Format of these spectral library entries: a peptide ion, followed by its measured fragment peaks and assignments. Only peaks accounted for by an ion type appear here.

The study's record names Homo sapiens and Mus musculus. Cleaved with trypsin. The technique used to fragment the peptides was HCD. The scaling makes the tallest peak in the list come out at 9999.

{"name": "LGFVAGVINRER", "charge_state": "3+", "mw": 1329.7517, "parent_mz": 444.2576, "moz": [112.087, 120.081, 143.118, 171.113, 175.119, 177.102, 185.164, 205.097, 213.160, 228.134, 304.165, 318.180, 422.245, 457.762, 507.296, 557.277, 580.829, 609.340, 670.362, 687.384, 826.451, 843.479, 897.487, 914.517], "int": [567, 6811, 1649, 1743, 2302, 603, 1535, 737, 643, 579, 749, 610, 1308, 6327, 4384, 610, 3300, 9999, 832, 427, 986, 407, 1096, 619], "ion": ["R-NH3 immonium", "F immonium", "a2", "b2", "y1", "internal GF-CO", "internal VI-CO", "internal GF", "internal VI", "internal IN", "y2", "b3", "y7++", "y8++", "y9++", "y4-NH3", "y10++", "y11++", "y5-NH3", "y5", "y7-NH3", "y7", "y8-NH3", "y8"]}
P(correct): 0.99

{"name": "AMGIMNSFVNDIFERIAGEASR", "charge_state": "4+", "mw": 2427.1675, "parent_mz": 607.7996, "moz": [120.081, 175.090, 175.119, 184.073, 187.070, 201.124, 202.083, 203.085, 229.118, 230.076, 246.091, 260.107, 333.188, 430.238, 494.763, 504.235, 519.251, 559.786, 568.297, 590.293, 624.836, 682.351, 705.311, 730.863, 739.373, 779.905, 780.399, 788.908, 834.361, 852.382, 862.441, 905.953, 954.469, 962.981, 1118.544], "int": [5722, 2868, 829, 1693, 393, 1041, 481, 1335, 832, 597, 398, 842, 772, 433, 657, 439, 688, 514, 7846, 632, 4355, 2932, 655, 1340, 9999, 477, 1677, 5322, 504, 442, 1521, 1164, 587, 1482, 546], "ion": ["F immonium", "a2", "y1", "internal NS-H2O", "internal GE", "internal DI-CO", "internal NS", "b2", "internal DI", "internal ND", "internal MN", "b3", "y3", "y8++", "y9++", "b5", "y5", "y10-NH3++", "y10++", "y6", "y11++", "y12++", "b7", "y13-NH3++", "y13++", "y14-H2O++", "y14-NH3++", "y14++", "b8-H2O", "b8", "y15++", "y16++", "y17-NH3++", "y17++", "y10-NH3"]}
P(correct): 0.99

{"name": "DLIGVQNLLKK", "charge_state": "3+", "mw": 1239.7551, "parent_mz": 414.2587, "moz": [129.102, 130.086, 143.118, 147.112, 157.097, 171.113, 201.123, 211.107, 228.135, 229.118, 242.186, 275.208, 356.193, 363.730, 372.238, 421.777, 450.286, 506.827, 615.418, 726.451, 743.475], "int": [6616, 1877, 1379, 2156, 1145, 1394, 9999, 465, 619, 1604, 545, 1117, 349, 665, 375, 637, 2202, 1199, 725, 804, 1278], "ion": ["y1-H2O", "y1-NH3", "internal IG-CO", "y1", "internal GV", "internal IG", "a2", "b2-H2O", "internal VQ", "b2", "internal LK", "y2", "internal QNL", "y6-NH3++", "y6++", "y7++", "y8++", "y9++", "y5", "y6-NH3", "y6"]}
P(correct): 0.99

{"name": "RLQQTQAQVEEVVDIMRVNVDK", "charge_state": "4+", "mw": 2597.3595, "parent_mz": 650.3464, "moz": [129.102, 130.087, 147.113, 200.102, 201.123, 229.118, 230.115, 259.091, 262.139, 305.177, 314.181, 358.162, 369.206, 398.252, 404.720, 413.730, 526.312, 545.292, 594.823, 609.346, 627.357, 644.363, 708.879, 755.413, 764.399, 764.891, 773.400, 798.459, 822.933, 826.455, 861.457, 878.451, 886.963, 922.486, 954.510, 974.548, 1089.569, 1188.638], "int": [3481, 1478, 3986, 2815, 2179, 2602, 1542, 2329, 2978, 4992, 3032, 2717, 2951, 3259, 1943, 3728, 3918, 1515, 3613, 1882, 3552, 3401, 4450, 6635, 2524, 1842, 9999, 1485, 8739, 5126, 1586, 3291, 2507, 4294, 4353, 1514, 3906, 4130], "ion": ["y1-H2O", "y1-NH3", "y1", "internal QA", "internal VE-CO", "internal VE", "internal QT", "internal EE", "y2", "b5-H2O++", "b5++", "internal VEE", "b6-H2O++", "b3", "b7-H2O++", "b7++", "b4", "y9++", "y10++", "b5-H2O", "b5", "y11++", "y12++", "b6", "y13-H2O++", "y13-NH3++", "y13++", "a7", "y14++", "b7", "y7", "y15-NH3++", "y15++", "y16++", "b8", "y8", "y9", "y10"]}
P(correct): 0.99